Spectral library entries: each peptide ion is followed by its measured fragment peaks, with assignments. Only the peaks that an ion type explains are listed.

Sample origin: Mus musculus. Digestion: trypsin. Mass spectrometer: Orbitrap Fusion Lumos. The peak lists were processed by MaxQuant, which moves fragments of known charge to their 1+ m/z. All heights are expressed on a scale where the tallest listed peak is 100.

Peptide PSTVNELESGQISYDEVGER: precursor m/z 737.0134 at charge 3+
[175.12,9] (y(1))
[186.09,6] (int. GQ)
[201.12,5] (int. TV)
[268.13,5] (b(3)-H2O)
[273.12,8] (int. SGQ)
[361.18,8] (y(3))
[385.21,4] (b(4))
[460.25,9] (y(4))
[499.25,4] (b(5))
[589.29,21] (y(5))
[610.28,5] (b(6)-H2O)
[611.27,5] (b(6)-NH3)
[628.30,21] (b(6))
[704.32,27] (y(6))
[741.38,8] (b(7))
[867.38,36] (y(7))
[870.42,10] (b(8))
[936.40,6] (y(8)-H2O)
[954.42,100] (y(8))
[957.46,5] (b(9))
[1014.47,5] (b(10))
[1067.50,25] (y(9))
[1124.53,5] (b(11)-H2O)
[1142.53,14] (b(11))
[1195.56,4] (y(10))
[1339.60,6] (y(12))
Confidence: 99%